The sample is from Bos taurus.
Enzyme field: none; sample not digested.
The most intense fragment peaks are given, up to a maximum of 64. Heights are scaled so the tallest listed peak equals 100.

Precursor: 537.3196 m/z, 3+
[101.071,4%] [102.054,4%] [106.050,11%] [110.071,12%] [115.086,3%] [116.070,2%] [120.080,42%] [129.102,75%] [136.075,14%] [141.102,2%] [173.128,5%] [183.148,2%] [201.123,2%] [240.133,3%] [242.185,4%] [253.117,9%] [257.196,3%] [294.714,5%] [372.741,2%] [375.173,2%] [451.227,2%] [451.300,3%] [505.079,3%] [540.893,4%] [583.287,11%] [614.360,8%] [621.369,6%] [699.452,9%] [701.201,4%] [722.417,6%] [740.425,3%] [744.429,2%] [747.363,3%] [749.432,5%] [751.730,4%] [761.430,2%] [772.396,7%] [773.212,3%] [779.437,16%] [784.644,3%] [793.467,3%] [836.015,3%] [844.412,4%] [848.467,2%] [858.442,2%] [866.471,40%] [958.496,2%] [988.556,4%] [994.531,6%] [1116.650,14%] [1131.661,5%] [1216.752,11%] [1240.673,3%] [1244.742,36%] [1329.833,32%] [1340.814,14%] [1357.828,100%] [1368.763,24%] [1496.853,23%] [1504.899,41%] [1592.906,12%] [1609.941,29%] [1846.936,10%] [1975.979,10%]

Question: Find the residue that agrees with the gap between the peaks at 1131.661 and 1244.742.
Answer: Between the peaks lies a gap of 113.081, matching leucine or isoleucine (L/I), for which the residue mass is 113.084.

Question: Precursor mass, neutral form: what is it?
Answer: 1608.937 Da, obtained as 3 × (m/z − 1.00728).

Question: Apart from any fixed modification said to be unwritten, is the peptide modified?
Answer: No.

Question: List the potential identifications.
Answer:
#1 LKKFVQSGSRLLFS, probability 99%

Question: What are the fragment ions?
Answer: 106.05: y1, 253.12: y2, 722.42: y6, 779.44: y7, 866.47: y8, 994.53: y9, 1240.67: y11, 1368.76: y12, 1496.85: y13, 242.19: b2, 372.74: b6^2+, 1131.66: b10, 1244.74: b11, 1357.83: b12, 1504.90: b13, 761.43: y7-H2O, 848.47: y8-H2O, 614.36: b11-NH3^2+, 1216.75: a11, 1329.83: a12, 1609.94: prec, 257.20: int(KK), 101.07: imm. Q, 120.08: imm. F